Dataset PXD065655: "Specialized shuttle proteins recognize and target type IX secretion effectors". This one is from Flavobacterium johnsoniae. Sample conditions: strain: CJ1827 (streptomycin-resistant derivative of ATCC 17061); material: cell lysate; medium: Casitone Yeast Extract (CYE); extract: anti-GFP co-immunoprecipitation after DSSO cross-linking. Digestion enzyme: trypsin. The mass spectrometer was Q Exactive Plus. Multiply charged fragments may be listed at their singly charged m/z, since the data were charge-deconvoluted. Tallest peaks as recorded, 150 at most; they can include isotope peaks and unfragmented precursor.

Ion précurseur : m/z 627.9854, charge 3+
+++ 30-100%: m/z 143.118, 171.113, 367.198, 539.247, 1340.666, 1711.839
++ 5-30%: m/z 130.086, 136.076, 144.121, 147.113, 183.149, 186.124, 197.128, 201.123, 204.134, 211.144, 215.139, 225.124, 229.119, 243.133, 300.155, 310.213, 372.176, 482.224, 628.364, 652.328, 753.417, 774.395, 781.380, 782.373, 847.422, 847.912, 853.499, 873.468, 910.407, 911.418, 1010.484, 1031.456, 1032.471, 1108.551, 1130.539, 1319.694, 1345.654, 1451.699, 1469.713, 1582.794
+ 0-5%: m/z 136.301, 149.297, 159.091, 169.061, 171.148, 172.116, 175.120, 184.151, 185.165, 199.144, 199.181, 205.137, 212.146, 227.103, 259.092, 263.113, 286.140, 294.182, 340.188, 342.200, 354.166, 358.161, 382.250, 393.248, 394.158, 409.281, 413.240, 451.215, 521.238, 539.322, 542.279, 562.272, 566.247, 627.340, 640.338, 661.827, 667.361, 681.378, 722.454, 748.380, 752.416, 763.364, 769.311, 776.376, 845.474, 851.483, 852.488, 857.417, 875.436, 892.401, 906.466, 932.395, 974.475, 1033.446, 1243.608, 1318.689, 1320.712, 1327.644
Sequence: AVELEPLVVEELGDYGK and a sodium ion in place of a proton (+21.982 Da), position not fixed by the fragments, probability 0.90
Source protein: Tetratricopeptide repeat-containing protein (SAMN05444388_1117, A0A1M5T6F1)
Matched peaks: y1-NH3 (130.09), immonium Y (136.08), a2 (143.12), a2 M+1 (144.12), y1 (147.11), b2 (171.11), VV-CO internal (171.15), b2 M+1 (172.12), PL-CO internal (183.15), PL-CO internal M+1 (184.15), y2-H2O (186.12), VV internal (199.14), VE-CO internal (201.12), y2 (204.13), y2 M+1 (205.14), PL internal (211.14), PL internal M+1 (212.15), EL-CO internal (215.14), EL-H2O internal (225.12), EP internal (227.10), VE internal (229.12), EL internal (243.13), LGD internal (286.14), b3 (300.16), PLV internal (310.21), LEP internal (340.19), VEL internal (342.20), ELE-H2O internal (354.17), y3 (367.20), ELE internal (372.18), E[+21.9819]EL internal (394.16), PLVV internal (409.28), b4 (413.24), y4 (482.22), y5-H2O (521.24), y5 (539.25), b5 (542.28), y6 (652.33), y12-H2O²⁺ (661.83), b7 (752.42), y7-H2O (763.36), y7 (781.38), y15-H2O²⁺ (847.42), y15-NH3²⁺ (847.91), b8 (851.48), y8 (932.40), y9 (1031.46), y10 (1130.54), y11 (1243.61), y12 (1340.67), y13-H2O (1451.70), y13 (1469.71), y14 (1582.79), y15 (1711.84)